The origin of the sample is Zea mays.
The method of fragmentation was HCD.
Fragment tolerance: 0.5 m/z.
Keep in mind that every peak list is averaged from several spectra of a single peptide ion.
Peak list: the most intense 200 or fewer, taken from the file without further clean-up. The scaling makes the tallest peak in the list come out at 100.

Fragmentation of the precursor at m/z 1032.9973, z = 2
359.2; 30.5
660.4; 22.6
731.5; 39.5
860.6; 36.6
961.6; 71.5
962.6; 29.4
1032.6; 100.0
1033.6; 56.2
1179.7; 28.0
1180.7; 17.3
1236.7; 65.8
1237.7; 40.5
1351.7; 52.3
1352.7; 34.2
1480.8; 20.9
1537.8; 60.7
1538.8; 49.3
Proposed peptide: LLDWGEDGFATEAETAALR 99%
Modified residues: none | Formula: C91H137N23O32 | Backbone bonds with an ion: 10 of 18
Annotation: 359.2 is y3 +ALR, 660.4 is y6 +ETA, 731.5 is y7 +A, 860.6 is y8 +E, 961.6 is y9 +T, 1179.7 is y11 +FA, 1236.7 is y12 +G, 1351.7 is y13 +D, 1480.8 is y14 +E, 1537.8 is y15 +G, 962.6 is y9 M+1, 1180.7 is y11 M+1, 1237.7 is y12 M+1, 1352.7 is y13 M+1, 1538.8 is y15 M+1